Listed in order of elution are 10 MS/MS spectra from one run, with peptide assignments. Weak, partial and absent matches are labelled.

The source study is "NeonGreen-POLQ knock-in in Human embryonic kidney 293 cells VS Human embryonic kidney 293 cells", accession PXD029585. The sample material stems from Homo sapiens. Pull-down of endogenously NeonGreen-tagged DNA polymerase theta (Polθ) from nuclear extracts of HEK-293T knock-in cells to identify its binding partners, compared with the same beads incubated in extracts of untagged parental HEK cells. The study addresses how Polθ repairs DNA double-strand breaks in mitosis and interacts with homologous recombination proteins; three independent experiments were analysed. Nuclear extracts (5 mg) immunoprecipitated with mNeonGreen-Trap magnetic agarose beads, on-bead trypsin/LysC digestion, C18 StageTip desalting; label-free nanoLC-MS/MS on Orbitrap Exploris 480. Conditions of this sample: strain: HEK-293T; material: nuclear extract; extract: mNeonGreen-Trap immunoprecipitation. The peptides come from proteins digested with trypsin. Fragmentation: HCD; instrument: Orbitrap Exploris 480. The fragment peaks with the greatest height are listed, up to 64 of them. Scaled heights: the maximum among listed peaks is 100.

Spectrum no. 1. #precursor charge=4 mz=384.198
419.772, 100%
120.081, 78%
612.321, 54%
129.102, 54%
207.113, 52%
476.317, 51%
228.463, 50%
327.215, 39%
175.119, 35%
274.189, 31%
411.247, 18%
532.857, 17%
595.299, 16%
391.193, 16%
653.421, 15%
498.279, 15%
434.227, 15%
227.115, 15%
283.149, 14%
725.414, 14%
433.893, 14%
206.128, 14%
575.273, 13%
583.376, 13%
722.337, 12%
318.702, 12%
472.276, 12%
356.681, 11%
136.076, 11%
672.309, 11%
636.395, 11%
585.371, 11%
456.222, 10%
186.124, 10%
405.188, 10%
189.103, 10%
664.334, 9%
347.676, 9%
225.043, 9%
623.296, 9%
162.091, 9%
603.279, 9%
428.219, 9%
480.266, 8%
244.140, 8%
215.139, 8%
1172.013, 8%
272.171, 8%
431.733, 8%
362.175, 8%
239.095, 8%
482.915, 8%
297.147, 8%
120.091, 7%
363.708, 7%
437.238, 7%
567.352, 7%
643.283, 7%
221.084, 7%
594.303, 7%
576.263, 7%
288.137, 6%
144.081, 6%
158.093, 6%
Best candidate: SFSRPD[Dehydrated]HLNSHVR
Reliability: 35%
Next best: S[Dehydrated]FSRPDHLNSHVR 25%; SFS[Dehydrated]RPDHLNSHVR 25%; another sequence or form 15%
Too few site-determining ions to place the modification firmly.
Precursor neutral mass: 1532.763 Da
Ion assignments under the best match: imm F = 120.08 | y(1)-NH3 = 158.09 | y(1) = 175.12 | y(3)^2 = 206.13 | a(2) = 207.11 | y(2) = 274.19 | b(7)^2 = 405.19 | y(3) = 411.25 | y(7)^2 = 431.73 | y(11)^3 = 433.89 | y(11)^3 isotope = 434.23 | y(4)-H2O = 480.27 | y(12)^3 = 482.92 | y(4) = 498.28 | y(5)-NH3 = 595.30 | y(5) = 612.32 | b(6) = 672.31 | y(6) = 725.41

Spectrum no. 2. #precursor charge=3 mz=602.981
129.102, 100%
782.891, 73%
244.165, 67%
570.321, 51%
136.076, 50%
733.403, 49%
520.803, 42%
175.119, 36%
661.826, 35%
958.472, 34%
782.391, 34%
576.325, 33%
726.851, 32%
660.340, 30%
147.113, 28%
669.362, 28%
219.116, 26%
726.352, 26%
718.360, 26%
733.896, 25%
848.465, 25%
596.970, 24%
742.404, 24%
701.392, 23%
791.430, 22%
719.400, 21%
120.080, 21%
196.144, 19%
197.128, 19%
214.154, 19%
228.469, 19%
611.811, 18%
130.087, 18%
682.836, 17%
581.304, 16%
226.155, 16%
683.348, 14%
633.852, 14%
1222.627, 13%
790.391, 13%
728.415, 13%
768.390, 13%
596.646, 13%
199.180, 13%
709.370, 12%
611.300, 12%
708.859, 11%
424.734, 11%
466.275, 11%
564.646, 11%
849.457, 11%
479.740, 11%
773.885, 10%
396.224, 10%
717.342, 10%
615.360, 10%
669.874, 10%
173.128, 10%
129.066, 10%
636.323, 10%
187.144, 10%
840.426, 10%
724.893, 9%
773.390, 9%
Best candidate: QILETMQNDRTTISR as its M+1 isotope
Reliability: 75%
Next best: another sequence or form 25%
Precursor neutral mass: 1805.921 Da (M+1 peak)
Ion assignments: y(1) = 175.12 | a(2) = 214.15 | y(7)^2 = 424.73 | b(4)-H2O = 466.28 | parent-H2O^3 = 596.65 | parent-NH3^3 = 596.97 | y(10)^2 = 611.30 | y(11)^2 = 661.83 | y(12)-H2O^2 = 717.34 | y(12)^2 = 726.35 | y(12)^2 isotope = 726.85 | y(13)-H2O^2 = 773.89 | y(13)^2 = 782.89 | y(7) = 848.47 | b(8) = 958.47

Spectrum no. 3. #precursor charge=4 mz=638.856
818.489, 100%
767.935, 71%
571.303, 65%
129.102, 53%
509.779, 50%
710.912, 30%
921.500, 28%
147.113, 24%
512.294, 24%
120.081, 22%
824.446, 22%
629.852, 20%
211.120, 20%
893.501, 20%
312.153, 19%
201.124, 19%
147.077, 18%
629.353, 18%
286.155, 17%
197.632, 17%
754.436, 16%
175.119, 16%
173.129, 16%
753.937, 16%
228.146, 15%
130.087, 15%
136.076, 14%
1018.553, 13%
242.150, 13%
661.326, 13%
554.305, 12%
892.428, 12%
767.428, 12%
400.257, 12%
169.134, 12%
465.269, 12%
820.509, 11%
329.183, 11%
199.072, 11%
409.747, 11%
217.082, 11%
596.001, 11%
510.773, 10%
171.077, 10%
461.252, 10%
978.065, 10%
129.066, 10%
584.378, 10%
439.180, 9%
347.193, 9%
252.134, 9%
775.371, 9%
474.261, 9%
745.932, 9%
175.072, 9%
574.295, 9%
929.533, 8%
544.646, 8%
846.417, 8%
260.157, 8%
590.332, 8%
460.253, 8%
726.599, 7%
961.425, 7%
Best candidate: ARPPPPSTLLRPHNPPGPVPMAPR
Reliability: 90%
Precursor neutral mass: 2551.395 Da
Ion assignments: y(1) = 175.12 | b(2)-NH3 = 211.12 | b(2) = 228.15 | int. PPG = 252.13 | b(5)^2 = 260.16 | y(5)^2 = 286.16 | y(9)^2 = 461.25 | y(10)^2 = 509.78 | b(14)^3 = 512.29 | b(15)^3 = 544.65 | y(5) = 571.30 | b(17)^3 = 596.00 | b(13)^2 = 710.91 | y(7) = 767.43 | b(14)^2 = 767.94 | y(8) = 824.45 | b(17)^2 = 893.50 | y(9) = 921.50 | y(10) = 1018.55

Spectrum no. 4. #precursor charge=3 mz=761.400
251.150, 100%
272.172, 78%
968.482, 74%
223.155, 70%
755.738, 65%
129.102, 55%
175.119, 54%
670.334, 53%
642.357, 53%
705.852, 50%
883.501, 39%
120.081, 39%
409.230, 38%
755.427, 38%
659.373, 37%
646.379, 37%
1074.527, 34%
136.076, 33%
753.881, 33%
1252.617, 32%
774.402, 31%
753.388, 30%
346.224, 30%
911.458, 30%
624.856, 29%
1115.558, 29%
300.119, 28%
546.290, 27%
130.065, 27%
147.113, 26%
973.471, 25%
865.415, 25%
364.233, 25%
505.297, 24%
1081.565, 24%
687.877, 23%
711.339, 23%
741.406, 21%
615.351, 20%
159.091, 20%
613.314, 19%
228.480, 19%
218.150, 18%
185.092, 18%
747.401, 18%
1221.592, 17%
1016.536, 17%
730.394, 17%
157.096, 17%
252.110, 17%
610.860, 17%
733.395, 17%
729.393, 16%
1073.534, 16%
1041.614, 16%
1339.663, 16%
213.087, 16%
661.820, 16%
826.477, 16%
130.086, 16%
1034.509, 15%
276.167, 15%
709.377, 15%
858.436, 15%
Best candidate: HLLIGVSSDRGLC[Trioxidation]GAIHSSIAK
Reliability: 40%
Next best: another sequence or form 60%
Precursor neutral mass: 2281.178 Da
Ion assignments: y(1)-H2O = 129.10 | y(1)-NH3 = 130.09 | y(1) = 147.11 | y(2) = 218.15 | a(2) = 223.16 | b(2) = 251.15 | b(3)-H2O = 346.22 | b(3) = 364.23 | y(5) = 505.30 | b(12)^2 = 624.86 | y(6) = 642.36 | y(8) = 826.48 | y(9) = 883.50 | y(20)^2 = 1016.54

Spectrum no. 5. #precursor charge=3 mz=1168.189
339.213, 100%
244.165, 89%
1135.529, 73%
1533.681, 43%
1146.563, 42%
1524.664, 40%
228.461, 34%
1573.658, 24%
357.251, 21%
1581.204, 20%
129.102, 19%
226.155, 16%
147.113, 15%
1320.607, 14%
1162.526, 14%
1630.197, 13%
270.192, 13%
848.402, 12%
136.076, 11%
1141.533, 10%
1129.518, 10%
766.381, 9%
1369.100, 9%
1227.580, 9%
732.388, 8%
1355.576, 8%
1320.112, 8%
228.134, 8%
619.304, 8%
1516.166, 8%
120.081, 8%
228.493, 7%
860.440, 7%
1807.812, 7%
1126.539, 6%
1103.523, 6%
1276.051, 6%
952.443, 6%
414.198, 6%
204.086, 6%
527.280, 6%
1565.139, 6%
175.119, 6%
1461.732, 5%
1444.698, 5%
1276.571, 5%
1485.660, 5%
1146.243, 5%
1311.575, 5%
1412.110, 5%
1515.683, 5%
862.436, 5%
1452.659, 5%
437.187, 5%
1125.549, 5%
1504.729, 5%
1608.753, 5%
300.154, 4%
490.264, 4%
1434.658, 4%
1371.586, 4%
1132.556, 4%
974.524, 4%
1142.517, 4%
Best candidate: RLS[Phospho]PPSSSAASSYSFSDLNSTRGDADMYDLPK
Reliability: 90%
Precursor neutral mass: 3501.545 Da
Ion assignments: imm F = 120.08 | y(1)-H2O = 129.10 | imm Y = 136.08 | y(1) = 147.11 | y(2)-H2O = 226.16 | int. LN = 228.13 | y(2) = 244.17 | b(2) = 270.19 | b(3)-H3PO4 = 339.21 | y(3) = 357.25 | b(3) = 437.19 | y(6) = 766.38 | y(15)^2 = 848.40 | y(8) = 952.44 | parent-H3PO4^3 = 1135.53 | parent-NH3^3 = 1162.53 | b(24)^2 = 1276.05 | b(25)^2 = 1311.58 | b(26)-H3PO4^2 = 1320.11 | b(26)-H3PO4^2 isotope = 1320.61 | b(26)^2 = 1369.10 | b(13) = 1371.59 | b(29)-H3PO4^2 = 1524.66 | y(29)^2 = 1533.68 | b(29)-NH3^2 = 1565.14 | b(29)^2 = 1573.66 | b(30)-H3PO4^2 = 1581.20 | b(30)^2 = 1630.20

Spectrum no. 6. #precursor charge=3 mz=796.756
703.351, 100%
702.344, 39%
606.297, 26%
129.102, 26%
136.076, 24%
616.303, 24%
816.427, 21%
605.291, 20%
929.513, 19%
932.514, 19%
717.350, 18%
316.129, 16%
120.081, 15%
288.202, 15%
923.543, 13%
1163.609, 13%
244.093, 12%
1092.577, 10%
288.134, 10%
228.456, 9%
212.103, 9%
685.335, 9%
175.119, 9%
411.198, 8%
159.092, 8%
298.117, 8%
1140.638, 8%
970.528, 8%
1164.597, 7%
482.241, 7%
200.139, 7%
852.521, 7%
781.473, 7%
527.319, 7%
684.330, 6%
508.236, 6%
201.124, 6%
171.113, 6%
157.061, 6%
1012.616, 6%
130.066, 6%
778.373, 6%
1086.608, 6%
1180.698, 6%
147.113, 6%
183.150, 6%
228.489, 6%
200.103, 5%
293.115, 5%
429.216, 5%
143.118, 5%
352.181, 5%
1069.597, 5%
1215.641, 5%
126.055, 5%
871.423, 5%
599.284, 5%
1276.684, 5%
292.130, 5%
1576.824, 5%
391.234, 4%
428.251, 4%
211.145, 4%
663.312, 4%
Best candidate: RVVNQLAAAYEQDLLPGGCTLR as its M+1 isotope
Reliability: 99%
Precursor neutral mass: 2387.246 Da (M+1 peak)
Ion assignments: b(2)-NH3^2 = 120.08 | imm Y = 136.08 | y(1) = 175.12 | int. LP-CO = 183.15 | int. LP = 211.15 | int. PGG = 212.10 | int. QD = 244.09 | y(2) = 288.20 | y(7)^2 = 352.18 | b(7)^2 = 391.23 | y(6) = 606.30 | y(7)-H2O = 685.34 | y(7) = 703.35 | b(7) = 781.47 | y(8) = 816.43 | b(8) = 852.52 | b(9) = 923.54 | y(9) = 929.51 | b(10)-NH3 = 1069.60 | b(10) = 1086.61 | b(11) = 1215.64

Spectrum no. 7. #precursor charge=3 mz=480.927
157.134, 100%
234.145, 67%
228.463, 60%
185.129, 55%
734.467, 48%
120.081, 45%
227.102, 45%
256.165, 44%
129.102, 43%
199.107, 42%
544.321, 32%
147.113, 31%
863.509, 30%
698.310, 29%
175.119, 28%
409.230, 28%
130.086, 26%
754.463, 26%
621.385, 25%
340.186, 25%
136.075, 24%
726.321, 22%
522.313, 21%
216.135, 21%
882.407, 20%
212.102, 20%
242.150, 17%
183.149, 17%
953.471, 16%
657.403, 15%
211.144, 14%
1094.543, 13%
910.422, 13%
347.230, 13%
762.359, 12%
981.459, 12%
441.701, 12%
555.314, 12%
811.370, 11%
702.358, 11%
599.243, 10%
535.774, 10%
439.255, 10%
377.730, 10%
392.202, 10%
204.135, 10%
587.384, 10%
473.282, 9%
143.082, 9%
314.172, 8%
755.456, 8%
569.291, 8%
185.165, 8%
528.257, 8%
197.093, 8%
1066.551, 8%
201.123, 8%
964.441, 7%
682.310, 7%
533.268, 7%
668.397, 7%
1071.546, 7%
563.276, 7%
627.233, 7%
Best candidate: LAALPNVYEVISK + an aluminium ion in place of three protons (+23.958 Da) (site open)
Reliability: 90%
Precursor neutral mass: 1439.759 Da
Ion assignments: y(1)-H2O = 129.10 | y(1)-NH3 = 130.09 | imm Y = 136.08 | y(1) = 147.11 | a(2) = 157.13 | b(2) = 185.13 | y(2)-H2O = 216.14 | y(2) = 234.15 | b(3) = 256.17 | y(3) = 347.23 | y(9)-NH3^2 = 528.26 | int. PNVYE[Cation:Al] = 627.23 | y(6) = 762.36 | a(10) = 1066.55 | b(10) = 1094.54

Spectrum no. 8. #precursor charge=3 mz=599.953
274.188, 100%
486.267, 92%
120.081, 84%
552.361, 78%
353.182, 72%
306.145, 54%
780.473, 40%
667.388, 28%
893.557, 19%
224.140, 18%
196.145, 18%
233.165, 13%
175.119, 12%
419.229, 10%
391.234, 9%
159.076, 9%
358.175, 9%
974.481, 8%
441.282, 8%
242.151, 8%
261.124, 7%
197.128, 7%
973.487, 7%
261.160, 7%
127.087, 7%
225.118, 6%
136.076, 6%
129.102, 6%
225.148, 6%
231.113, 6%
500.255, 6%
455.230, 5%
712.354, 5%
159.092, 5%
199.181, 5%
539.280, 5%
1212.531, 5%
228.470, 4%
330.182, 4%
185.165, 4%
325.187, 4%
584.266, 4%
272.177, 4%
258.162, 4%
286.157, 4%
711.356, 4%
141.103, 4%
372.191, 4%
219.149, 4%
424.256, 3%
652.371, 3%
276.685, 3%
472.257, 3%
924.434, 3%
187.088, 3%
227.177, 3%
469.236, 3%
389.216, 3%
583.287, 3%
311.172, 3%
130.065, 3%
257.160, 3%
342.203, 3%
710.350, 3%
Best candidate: not identified
Precursor neutral mass: 1796.837 Da

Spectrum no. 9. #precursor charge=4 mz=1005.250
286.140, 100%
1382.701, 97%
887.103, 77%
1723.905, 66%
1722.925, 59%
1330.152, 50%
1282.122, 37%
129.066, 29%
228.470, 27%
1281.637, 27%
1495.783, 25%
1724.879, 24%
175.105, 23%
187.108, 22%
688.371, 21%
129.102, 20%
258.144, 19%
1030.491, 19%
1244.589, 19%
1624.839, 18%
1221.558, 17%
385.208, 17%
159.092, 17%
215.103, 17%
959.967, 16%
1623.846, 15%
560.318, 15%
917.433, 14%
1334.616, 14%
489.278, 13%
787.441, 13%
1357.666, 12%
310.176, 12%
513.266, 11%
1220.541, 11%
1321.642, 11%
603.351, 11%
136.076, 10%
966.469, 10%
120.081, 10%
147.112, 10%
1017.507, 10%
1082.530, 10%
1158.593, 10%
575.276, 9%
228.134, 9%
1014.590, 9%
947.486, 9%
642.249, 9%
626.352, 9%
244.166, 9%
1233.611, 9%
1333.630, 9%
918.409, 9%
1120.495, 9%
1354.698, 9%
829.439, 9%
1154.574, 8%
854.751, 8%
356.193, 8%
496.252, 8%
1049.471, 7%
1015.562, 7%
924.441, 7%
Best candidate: DVIKFPEWNDLPPGTSQENIPVRPVVMNSEMWYK as its M+2 isotope
Reliability: 90%
Precursor neutral mass: 4016.971 Da (M+2 peak)
Ion assignments: imm F = 120.08 | y(1)-H2O = 129.10 | imm Y = 136.08 | y(1) = 147.11 | imm W = 159.09 | a(2) = 187.11 | b(2) = 215.10 | y(2) = 310.18 | y(3) = 496.25 | b(5) = 603.35 | int. PEWND = 642.25 | b(7) = 829.44 | y(22)^3 = 854.75 | y(23)^3 = 887.10 | b(10) = 1244.59 | y(22)^2 = 1281.64 | y(23)-NH3^2 = 1321.64 | y(23)^2 = 1330.15 | b(11) = 1357.67

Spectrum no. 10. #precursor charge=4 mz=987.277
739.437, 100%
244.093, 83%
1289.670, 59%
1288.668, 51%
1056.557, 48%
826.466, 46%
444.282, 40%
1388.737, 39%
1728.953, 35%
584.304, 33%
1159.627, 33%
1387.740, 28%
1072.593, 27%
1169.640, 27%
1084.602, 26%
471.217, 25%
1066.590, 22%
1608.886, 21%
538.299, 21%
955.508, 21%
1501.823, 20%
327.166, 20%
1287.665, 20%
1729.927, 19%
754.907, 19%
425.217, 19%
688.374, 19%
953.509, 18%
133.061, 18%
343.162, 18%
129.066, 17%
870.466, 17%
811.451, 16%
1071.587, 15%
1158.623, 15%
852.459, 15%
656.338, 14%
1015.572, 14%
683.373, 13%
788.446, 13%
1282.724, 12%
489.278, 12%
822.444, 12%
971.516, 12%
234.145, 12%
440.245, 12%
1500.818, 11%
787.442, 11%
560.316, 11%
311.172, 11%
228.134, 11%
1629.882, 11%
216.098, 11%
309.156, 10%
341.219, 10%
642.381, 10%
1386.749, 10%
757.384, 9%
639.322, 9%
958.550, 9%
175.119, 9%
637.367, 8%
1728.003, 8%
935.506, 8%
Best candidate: LTGGGGNVTLTLPVNNLVNASDTGAPTQLLTESPPTPLSK as its M+1 isotope
Reliability: 80%
Next best: LTGGGGNVTLTLPVNNLVN[Deamidated]ASDTGAPTQLLTESPPTPLSK 5%
Deamidation and a 13C precursor both add about 1 Da.
Precursor neutral mass: 3945.079 Da (M+1 peak)
Ion assignments under the best match: int. TGG = 216.10 | y(2) = 234.15 | int. PTQ-H2O = 309.16 | b(4)-H2O = 311.17 | int. PTQ = 327.17 | b(6)-H2O = 425.22 | y(4) = 444.28 | int. PVNNL = 538.30 | int. PVNNLV = 637.37 | y(6) = 642.38 | b(8) = 656.34 | y(7) = 739.44 | b(9) = 757.38 | y(8) = 826.47 | b(10)-H2O = 852.46 | b(10) = 870.47 | b(11)-H2O = 953.51 | y(9) = 955.51 | b(11) = 971.52 | y(10) = 1056.56 | b(12)-H2O = 1066.59 | b(12) = 1084.60 | y(11) = 1169.64 | y(12) = 1282.72 | y(15) = 1608.89